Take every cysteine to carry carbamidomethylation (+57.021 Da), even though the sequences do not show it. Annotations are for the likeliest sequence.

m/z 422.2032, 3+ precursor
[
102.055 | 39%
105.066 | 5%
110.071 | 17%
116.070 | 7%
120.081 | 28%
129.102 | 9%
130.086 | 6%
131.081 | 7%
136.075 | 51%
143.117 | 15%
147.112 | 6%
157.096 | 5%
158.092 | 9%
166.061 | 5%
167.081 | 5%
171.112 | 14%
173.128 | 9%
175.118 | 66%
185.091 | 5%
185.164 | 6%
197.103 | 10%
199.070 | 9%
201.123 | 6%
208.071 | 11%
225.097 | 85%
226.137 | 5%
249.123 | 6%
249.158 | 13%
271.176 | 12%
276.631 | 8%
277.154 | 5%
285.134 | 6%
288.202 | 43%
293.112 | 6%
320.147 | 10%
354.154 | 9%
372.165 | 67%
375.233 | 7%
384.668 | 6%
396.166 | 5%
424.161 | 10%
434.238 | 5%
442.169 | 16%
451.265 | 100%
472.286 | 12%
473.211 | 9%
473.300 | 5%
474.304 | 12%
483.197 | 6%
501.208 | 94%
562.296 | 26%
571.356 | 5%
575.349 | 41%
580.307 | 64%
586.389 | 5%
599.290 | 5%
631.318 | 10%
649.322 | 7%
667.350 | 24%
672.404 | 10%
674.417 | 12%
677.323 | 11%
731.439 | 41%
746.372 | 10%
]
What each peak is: y1 +R at 175.118; y2 +I at 288.202; y3 +Y at 451.265; y3++ at 226.137; y4 +E at 580.307; b2 +SH at 225.097; b3 +F at 372.165; b4 +E at 501.208; y1-NH3 at 158.092; y2-NH3 at 271.176; y3-NH3 at 434.238; y4-H2O at 562.296; y5-H2O at 649.322; b3-H2O at 354.154; b4-H2O at 483.197; a2 at 197.103; a4 at 473.211; int PS-CO at 157.096; int PS-H2O at 167.081; int PS at 185.091; int YI-CO at 249.158; int YI at 277.154; int HF at 285.134; int EY at 293.112; imm. E at 102.055; imm. H at 110.071; imm. F at 120.081; imm. Y at 136.075
Top candidate: SHFEPSEYIR (high)
Modified residues: none
Elemental formula: C57H81N15O18
Mass error: -0.5 ppm
Share of listed intensity explained: 67%
Source protein: Aconitate hydratase, mitochondrial (Aco2, Q99KI0)
Precursor neutral mass: 1263.588 Da
Specificity: one end was not made by the enzyme

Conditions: Source organism: Mus musculus. Conditions of this sample: genotype: wild type. The protein sample was treated with trypsin for digestion. Peptides were fragmented with HCD and the spectra were recorded on Q Exactive Plus.